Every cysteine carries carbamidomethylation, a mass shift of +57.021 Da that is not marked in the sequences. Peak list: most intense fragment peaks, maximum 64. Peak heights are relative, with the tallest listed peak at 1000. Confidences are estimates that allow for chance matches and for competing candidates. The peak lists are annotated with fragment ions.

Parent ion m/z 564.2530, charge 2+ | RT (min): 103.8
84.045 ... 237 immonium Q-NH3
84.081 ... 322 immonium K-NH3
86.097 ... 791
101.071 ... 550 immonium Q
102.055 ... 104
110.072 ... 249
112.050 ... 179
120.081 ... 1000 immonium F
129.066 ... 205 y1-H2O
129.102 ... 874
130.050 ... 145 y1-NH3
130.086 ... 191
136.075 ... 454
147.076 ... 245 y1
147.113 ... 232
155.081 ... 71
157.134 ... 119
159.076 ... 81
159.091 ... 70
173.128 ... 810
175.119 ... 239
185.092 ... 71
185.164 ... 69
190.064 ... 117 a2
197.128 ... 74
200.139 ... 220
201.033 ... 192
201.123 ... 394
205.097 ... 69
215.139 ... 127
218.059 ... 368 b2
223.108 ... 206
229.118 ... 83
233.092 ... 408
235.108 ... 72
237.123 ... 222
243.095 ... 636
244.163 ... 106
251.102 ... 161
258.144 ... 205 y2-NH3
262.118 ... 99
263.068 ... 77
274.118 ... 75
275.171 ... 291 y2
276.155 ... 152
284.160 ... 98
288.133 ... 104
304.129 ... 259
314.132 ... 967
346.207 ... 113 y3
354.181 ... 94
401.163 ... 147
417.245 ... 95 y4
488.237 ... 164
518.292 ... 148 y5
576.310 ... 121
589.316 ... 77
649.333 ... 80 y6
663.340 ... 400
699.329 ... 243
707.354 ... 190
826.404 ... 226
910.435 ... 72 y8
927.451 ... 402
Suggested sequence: GCFNMTAAKQ
Confidence: 0.99
Alternative assignments: none
Chemical formula: C46H74N14O15S2
Intensity explained: 27%
Backbone bonds with an ion: 7 of 9
Species: Danio rerio
Order not fixed by the main ion series: G1-C2, F3-N4

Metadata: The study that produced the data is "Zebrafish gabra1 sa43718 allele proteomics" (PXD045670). Sample from Danio rerio. Sample details: material: whole brain homogenate. Digestion of the proteins employed trypsin. Instrument used: Q Exactive.